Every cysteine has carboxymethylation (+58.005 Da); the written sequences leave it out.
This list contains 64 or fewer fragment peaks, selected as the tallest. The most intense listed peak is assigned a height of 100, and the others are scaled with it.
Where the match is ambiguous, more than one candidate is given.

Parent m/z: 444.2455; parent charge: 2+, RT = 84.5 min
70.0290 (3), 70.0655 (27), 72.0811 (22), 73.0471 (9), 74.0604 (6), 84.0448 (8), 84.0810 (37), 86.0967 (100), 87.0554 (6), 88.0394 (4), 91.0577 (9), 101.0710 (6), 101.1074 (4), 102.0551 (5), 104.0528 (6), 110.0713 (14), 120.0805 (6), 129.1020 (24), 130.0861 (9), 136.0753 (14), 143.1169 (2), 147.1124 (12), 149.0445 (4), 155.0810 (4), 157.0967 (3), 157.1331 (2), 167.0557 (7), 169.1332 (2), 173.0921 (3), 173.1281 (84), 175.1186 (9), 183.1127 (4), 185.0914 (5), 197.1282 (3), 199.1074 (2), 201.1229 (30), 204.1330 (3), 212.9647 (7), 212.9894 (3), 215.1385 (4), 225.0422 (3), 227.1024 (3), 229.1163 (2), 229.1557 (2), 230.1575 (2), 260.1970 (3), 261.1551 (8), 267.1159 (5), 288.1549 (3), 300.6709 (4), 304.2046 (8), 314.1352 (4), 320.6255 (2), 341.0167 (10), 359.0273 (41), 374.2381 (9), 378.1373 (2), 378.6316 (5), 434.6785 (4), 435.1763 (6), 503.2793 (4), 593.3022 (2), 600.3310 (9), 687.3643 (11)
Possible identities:
- TVSEPNLK	probable
- TVSPENLK	outside chance
Modified residues: none | Matched intensity: 64% | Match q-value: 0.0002
Peak assignments (top candidate): 70.0655 imm(P), 72.0811 imm(V), 74.0604 a1, 84.0448 imm(E-H2O), 84.0810 imm(K-NH3), 86.0967 imm(L/I), 87.0554 imm(N), 101.1074 imm(K), 102.0551 imm(E), 129.1020 y1-H2O, 130.0861 y1-NH3, 147.1124 y1, 173.1281 a2, 183.1127 b2-H2O, 199.1074 int. EP-CO, 201.1229 b2, 227.1024 int. EP, 260.1970 y2, 288.1549 b3, 300.6709 y5(2+), 314.1352 int. SEP, 374.2381 y3, 600.3310 y5, 687.3643 y6

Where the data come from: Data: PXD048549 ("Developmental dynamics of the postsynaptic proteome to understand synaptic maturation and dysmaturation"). Organisms in this study: Callithrix jacchus and Mus musculus. The study tracks how the protein composition of the postsynaptic density changes during brain development in mice (2 to 12 weeks) and common marmosets (0 to 24 months) using label-free proteomics of purified postsynaptic density fractions. This dataset holds a single marmoset brain run, so it supports no within-dataset comparison. Experimental condition: health: normal; time: adult; extract: postsynaptic density fraction. Protease used: trypsin. Instrument: Q Exactive HF-X (fragmentation by HCD).